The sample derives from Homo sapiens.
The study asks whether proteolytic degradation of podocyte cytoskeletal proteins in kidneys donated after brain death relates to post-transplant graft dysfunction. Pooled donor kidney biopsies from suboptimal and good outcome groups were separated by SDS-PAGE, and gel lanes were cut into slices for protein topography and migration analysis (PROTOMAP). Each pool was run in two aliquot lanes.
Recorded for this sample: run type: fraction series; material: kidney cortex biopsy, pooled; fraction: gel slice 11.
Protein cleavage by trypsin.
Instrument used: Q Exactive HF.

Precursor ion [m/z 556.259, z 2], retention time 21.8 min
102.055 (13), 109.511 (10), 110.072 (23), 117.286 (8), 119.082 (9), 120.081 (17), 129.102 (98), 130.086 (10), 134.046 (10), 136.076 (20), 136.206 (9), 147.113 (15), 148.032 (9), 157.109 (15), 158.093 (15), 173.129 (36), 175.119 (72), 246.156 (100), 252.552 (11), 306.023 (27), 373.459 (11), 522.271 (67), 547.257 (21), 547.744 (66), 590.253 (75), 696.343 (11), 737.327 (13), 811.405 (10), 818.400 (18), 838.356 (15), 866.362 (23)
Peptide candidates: {"RSGSSDFEAR": 0.90}
Elemental formula: C44H70N16O18
Theoretical neutral mass: 1110.5054 Da
Explained intensity: 58%
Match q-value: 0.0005
From protein: Peroxisomal acyl-coenzyme A oxidase 3 (ACOX3, O15254)
Protein positions: 538-547
Fragment annotation: 175.119 [y_1], 246.156 [y_2], 522.271 [y_4], 590.253 [b_6], 737.327 [b_7], 866.362 [b_8], 157.109 [y_1-H2O], 158.093 [y_1-NH3], 547.257 [precursor-H2O++], 547.744 [precursor-NH3++], 102.055 [imm. E], 120.081 [imm. F]